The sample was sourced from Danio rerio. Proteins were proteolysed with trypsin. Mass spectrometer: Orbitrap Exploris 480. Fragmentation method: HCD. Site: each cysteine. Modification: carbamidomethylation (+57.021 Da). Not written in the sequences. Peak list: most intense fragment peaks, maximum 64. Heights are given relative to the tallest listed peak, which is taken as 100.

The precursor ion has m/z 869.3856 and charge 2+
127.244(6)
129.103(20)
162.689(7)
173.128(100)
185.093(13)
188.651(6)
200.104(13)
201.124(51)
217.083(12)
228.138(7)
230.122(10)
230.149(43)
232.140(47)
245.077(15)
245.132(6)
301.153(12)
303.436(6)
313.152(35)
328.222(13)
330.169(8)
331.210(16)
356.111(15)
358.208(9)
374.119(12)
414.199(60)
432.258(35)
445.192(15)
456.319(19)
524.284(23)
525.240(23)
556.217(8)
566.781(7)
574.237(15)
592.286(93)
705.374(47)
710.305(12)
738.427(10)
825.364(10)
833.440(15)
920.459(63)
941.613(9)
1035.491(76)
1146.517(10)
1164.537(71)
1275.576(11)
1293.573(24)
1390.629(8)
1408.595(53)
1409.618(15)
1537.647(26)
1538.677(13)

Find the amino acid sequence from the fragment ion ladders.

Precursor (2+) at m/z 869.3856: neutral mass 1736.757 Da.

From the C-terminus, the y series, with water plus one proton (19.018) as its origin:
y2 232.140: +213.122 = a gap that fits G + R, or N + V (order open)
y3 331.210: +99.070 = V
y4 432.258: +101.048 = T
y5 592.286: +160.028 = C(+57.02)
y6 705.374: +113.088 = L/I
y7 833.440: +128.066 = Q
y8 920.459: +87.019 = S
y9 1035.491: +115.032 = D
y10 1164.537: +129.046 = E
y11 1293.573: +129.036 = E
y12 1408.595: +115.022 = D
y13 1537.647: +129.052 = E
Last y ion to MH+: 200.12 = a gap that fits L/I + S, or T + V (order open)

b ions read from the N-terminal end; the starting point is a proton (1.007):
b2 201.124: +200.117 = a gap that fits L/I + S, or T + V (order open)
b3 330.169: +129.045 = E
b4 445.192: +115.023 = D
b5 574.237: +129.045 = E

What the steps support is [gap 200.117]EDEEDSQLCTV[gap 213.122]; they leave the rest open. Leu and Ile weigh the same, so both are written L.

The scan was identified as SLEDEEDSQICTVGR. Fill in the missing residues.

The gap of 200.117 is SL, calculated 200.116.
The gap of 213.122 is GR, calculated 213.123.
Peptide mass: 1736.752 Da (calculated).

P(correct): 99%
Peak annotations:
173.128,a2
201.124,b2
217.083,int(ED-CO)
232.140,y2
245.077,int(ED)
330.169,b3
331.210,y3
356.111,int(EDE-H2O)
374.119,int(EDE)
432.258,y4
445.192,b4
556.217,b5-H2O
574.237,b5
592.286,y5
705.374,y6
833.440,y7
920.459,y8
1035.491,y9
1146.517,y10-H2O
1164.537,y10
1275.576,y11-H2O
1293.573,y11
1408.595,y12
1537.647,y13